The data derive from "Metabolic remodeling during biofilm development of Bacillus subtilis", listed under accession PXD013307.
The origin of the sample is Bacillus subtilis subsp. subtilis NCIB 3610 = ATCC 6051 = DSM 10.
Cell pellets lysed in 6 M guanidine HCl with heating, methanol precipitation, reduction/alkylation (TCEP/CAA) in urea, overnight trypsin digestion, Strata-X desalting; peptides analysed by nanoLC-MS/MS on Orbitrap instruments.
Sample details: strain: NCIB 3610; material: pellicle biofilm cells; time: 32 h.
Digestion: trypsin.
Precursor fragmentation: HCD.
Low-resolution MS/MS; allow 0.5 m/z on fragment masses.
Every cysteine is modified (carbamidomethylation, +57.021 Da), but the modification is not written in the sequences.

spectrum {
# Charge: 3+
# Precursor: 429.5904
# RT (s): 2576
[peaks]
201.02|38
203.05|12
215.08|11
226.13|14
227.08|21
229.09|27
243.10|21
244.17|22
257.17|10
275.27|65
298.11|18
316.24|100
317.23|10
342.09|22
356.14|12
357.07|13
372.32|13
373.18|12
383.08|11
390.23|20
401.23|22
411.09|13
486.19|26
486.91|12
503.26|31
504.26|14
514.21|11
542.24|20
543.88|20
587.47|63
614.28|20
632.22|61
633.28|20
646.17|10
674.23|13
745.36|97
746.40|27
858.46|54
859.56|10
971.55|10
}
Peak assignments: 275.27 -> y2; 390.23 -> y3; 503.26 -> y4; 632.22 -> y5; 745.36 -> y6; 858.46 -> y7; 971.55 -> y8; 543.88 -> y9++; 587.47 -> y10++; 201.02 -> b2; 542.24 -> b5; 257.17 -> y2-H2O; 614.28 -> y5-H2O; 298.11 -> b3-H2O; 411.09 -> b4-H2O; 401.23 -> a4; 316.24 -> b3 or y5++; 486.19 -> y4-NH3 or y8++; 504.26 -> y4 13C; 633.28 -> y5 13C; 746.40 -> y6 13C; 859.56 -> y7 13C
Sequences that fit:
#1 LSDLLLEIDKK (99%)
Modified residues: none | Theoretical neutral mass: 1285.7493 Da | Precursor error: +0.0 ppm | Intensity explained: 74% | Bond coverage: 9 of 10 | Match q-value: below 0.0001 | Measured neutral mass: 1285.749 Da | Order not fixed by the main ion series: none